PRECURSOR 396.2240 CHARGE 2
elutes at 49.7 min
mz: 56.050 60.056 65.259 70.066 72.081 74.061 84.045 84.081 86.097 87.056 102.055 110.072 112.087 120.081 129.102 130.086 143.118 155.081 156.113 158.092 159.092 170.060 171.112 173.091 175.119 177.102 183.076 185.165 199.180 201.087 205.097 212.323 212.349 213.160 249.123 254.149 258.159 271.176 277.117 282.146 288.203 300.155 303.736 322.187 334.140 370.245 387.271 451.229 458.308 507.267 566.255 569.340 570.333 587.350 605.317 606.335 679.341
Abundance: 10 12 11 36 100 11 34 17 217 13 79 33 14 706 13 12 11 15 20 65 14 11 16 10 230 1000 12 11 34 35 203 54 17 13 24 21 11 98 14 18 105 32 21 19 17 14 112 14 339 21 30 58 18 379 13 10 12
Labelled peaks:
  72.081 imm. V
  84.045 imm. E-H2O
  86.097 imm. L/I
  102.055 imm. E
  112.087 imm. R-NH3
  120.081 imm. F
  143.118 internal-AV-CO
  158.092 y1-NH3
  171.112 internal-AV
  173.091 internal-EA-CO
  175.119 y1
  177.102 a2
  183.076 internal-EA-H2O
  185.165 internal-VL-CO
  201.087 internal-EA
  205.097 b2
  213.160 internal-VL
  249.123 internal-FE-CO
  271.176 y2-NH3
  277.117 internal-FE
  282.146 internal-EAV-H2O
  288.203 y2
  300.155 internal-EAV
  334.140 b3
  370.245 y3-NH3
  387.271 y3
  458.308 y4
  569.340 y5-H2O
  587.350 y5
Rank 1: GFEAVLR
Certainty: near certain, 99%
Modifications: none | Chemical formula: C36H58N10O10 | Calculated monoisotopic mass: 790.4337 Da | Backbone bonds with an ion: 5 of 6 | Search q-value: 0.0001 | Protein match: Protein-export membrane protein SecG (FTRO_0060180, A0A3F3H4A4) | Taxon: Fructobacillus tropaeoli

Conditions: Derived from Fructobacillus tropaeoli. The enzyme used for digestion was trypsin. Data were collected with HCD fragmentation on Q Exactive HF.